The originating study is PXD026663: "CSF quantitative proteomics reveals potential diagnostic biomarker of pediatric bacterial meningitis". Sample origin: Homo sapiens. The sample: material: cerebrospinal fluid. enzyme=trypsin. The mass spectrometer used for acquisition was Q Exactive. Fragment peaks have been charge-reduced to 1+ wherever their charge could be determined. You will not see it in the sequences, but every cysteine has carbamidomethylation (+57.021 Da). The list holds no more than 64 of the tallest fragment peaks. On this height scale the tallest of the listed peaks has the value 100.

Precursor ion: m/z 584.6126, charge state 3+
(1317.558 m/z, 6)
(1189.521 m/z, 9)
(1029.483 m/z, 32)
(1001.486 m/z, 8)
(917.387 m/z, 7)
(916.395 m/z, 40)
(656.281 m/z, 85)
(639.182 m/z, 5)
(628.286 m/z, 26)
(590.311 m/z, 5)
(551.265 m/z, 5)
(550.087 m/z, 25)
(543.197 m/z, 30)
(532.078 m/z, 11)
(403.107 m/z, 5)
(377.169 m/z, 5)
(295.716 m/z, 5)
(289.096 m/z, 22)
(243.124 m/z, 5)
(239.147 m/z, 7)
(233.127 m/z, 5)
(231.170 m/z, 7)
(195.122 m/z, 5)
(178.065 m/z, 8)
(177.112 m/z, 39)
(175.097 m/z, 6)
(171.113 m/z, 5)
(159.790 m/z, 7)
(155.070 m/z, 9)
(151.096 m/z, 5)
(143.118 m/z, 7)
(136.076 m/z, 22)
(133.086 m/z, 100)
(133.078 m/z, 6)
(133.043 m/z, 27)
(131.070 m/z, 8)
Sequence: CRDQ(-17.03)LPYICQFGIV 70%
Peak annotations:
- y_2, 231.17
- b_4, 543.20
- b_5, 656.28
- b_6^2, 377.17
- b_7, 916.40
- b_8, 1029.48
- b_9, 1189.52
- b_10, 1317.56
- a_1, 133.04
- a_5, 628.29
- a_8, 1001.49
- GI-CO internal, 143.12
- GI internal, 171.11
- CQ internal, 289.10
- imm. Y, 136.08